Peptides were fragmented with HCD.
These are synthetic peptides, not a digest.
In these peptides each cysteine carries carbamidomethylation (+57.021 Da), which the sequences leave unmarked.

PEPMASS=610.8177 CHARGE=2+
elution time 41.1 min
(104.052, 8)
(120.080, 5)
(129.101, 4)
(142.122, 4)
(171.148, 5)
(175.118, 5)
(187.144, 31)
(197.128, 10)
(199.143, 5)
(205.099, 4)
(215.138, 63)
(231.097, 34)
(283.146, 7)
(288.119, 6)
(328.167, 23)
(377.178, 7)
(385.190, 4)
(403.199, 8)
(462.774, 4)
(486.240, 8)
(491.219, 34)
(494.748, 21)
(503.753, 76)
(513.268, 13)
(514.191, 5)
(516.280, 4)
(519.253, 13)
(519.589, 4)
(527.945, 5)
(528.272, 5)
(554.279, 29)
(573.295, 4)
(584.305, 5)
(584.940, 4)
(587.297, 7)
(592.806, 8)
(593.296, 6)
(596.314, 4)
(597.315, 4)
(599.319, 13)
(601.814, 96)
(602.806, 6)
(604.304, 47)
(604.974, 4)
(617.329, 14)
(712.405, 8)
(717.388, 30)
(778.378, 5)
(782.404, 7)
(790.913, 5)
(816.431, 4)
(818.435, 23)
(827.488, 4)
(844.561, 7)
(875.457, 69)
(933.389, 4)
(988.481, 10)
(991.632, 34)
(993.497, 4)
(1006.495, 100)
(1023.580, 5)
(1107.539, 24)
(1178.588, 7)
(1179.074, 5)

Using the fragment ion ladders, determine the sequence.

Precursor record: m/z 610.8177 | charge 2+ | neutral mass 1219.621 Da.

Beginning at water plus a proton (19.018), read the y ions from the C-terminus:
y1 175.118: +156.100 = R
y3 377.178: +202.060 = perhaps A + M, or D + S (order unknown)
y4 491.219: +114.041 = N
y5 604.304: +113.085 = L/I
y6 717.388: +113.084 = L/I
y7 818.435: +101.047 = T
y8 875.457: +57.022 = G
y9 1006.495: +131.038 = M
y10 1107.539: +101.044 = T
From: last y ion; to: whole peptide (MH+); difference: 113.09 = L/I

b-ion series, N-terminus onward, starting at 1.007 (a proton):
b2 215.138: +214.131 = perhaps L/I + T (order unknown)
b4 403.199: +188.061 = perhaps G + M, or S + T (order unknown)
b6 617.329: +214.130 = perhaps L/I + T (order unknown)

Reading, N- to C-terminus: LTMGTLLN<gap 202.060>R (unresolved stretches are given as masses). Leu and Ile weigh the same, so both are written L.

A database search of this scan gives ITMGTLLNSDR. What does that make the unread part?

- SD: calculated 202.059, observed 202.060
Whole peptide: calculated 1219.623 Da, measured 1219.621.

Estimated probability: 0.99
Fragment annotation: 175.118 -> y1, 377.178 -> y3, 491.219 -> y4, 604.304 -> y5, 717.388 -> y6, 818.435 -> y7, 875.457 -> y8, 1006.495 -> y9, 503.753 -> y9^2, 1107.539 -> y10, 554.279 -> y10^2, 215.138 -> b2, 403.199 -> b4, 617.329 -> b6, 988.481 -> y9-H2O, 494.748 -> y9-H2O^2, 197.128 -> b2-H2O, 328.167 -> b3-H2O, 385.190 -> b4-H2O, 486.240 -> b5-H2O, 599.319 -> b6-H2O, 712.405 -> b7-H2O, 187.144 -> a2, 601.814 -> precursor-H2O^2, 104.052 -> imm M